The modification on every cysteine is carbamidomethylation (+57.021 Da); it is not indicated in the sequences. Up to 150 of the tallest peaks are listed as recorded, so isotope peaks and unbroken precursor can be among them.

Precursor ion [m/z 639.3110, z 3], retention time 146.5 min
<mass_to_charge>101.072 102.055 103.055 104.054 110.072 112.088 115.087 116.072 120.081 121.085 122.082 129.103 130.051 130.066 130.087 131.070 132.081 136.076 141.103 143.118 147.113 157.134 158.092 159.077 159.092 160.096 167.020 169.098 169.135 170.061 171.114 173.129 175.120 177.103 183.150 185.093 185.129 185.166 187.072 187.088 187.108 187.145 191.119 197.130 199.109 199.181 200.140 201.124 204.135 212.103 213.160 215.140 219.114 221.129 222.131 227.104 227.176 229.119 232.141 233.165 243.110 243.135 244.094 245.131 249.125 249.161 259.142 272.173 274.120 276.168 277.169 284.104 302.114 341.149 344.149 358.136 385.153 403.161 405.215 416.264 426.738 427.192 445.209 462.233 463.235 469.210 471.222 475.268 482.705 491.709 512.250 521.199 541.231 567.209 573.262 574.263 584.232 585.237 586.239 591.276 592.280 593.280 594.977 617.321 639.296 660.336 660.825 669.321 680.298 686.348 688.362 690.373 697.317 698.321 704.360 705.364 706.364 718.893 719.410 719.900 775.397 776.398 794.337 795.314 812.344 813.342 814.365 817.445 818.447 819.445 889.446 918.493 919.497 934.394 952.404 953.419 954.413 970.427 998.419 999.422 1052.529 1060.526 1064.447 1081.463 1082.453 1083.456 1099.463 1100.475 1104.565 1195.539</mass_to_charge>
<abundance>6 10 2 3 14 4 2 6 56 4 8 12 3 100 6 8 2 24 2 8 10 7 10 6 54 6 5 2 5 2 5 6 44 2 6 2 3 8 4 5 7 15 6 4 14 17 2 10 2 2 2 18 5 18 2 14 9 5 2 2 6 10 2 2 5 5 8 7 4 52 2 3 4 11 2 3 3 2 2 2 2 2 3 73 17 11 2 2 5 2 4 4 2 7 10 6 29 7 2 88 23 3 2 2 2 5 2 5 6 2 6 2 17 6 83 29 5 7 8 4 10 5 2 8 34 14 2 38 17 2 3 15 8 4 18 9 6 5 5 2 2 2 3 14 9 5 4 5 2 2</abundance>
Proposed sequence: PENQDIDWTLLEGETR
Confidence: 0.99
Theoretical neutral mass: 1914.8959 Da
Bonds covered: 14 of 15
Source protein: Plastin-3 (PLS3, P13797)
Position in protein: 383-398
Species: Homo sapiens
Measured neutral mass: 1914.911 Da
Peak annotations: 591.276: y5 | 704.360: y6 | 462.233: y4 | 159.092: imm(W) | 276.168: y2 | 175.120: y1 | 817.445: y7 | 812.344: b7 | 584.232: b5 | 705.364: y6 isotope | 592.280: y5 isotope | 215.140: int TL | 463.235: y4 isotope | 697.317: b6 | 818.447: y7 isotope | 199.181: int LL-CO | 187.145: int TL-CO | 918.493: y8 | 813.342: b7 isotope | 227.104: b2 | 1081.463: b9-H2O | 199.109: a2 | 469.210: b4 | 341.149: b3 | 158.092: y1-NH3 | 201.124: int DI-CO | 102.055: imm(E) | 573.262: y5-H2O | 243.135: int LE | 227.176: int LL | 1082.453: b9-NH3 | 795.314: b7-NH3 | 919.497: y8 isotope | 259.142: y2-NH3 | 585.237: b5 isotope | 567.209: b5-NH3 | 698.321: b6 isotope | 680.298: b6-NH3 | 101.072: imm(Q) | 159.077: int EG-CO | 574.263: y5-H2O isotope | 243.110: int NQ | 160.096: imm(W) isotope | 229.119: int DI | 998.419: b8 | 706.364: y6 2nd isotope | 669.321: a6 | 1083.456: b9-NH3 isotope | 970.427: a8 | 302.114: int DW | 274.120: int DW-CO | 112.088: imm(R-NH3) | 197.130: int TL-H2O | 187.072: int EG | 358.136: int NQD | 445.209: y4-NH3 | 593.280: y5 2nd isotope | 385.153: int DWT-H2O | 244.094: int EN | 819.445: y7 2nd isotope | 999.422: b8 isotope | 1104.565: y9 | 277.169: y2 isotope | 586.239: b5 2nd isotope | 344.149: int DID | 405.215: y3 | 686.348: y6-H2O | 403.161: int DWT | 471.222: int NQDI | 794.337: b7-H2O | 1195.539: b10-NH3

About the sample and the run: organism=Homo sapiens. Conditions of this sample: method: Q Exactive, LC-MS/MS. Protease for the digest: trypsin. The technique used to fragment the peptides was HCD.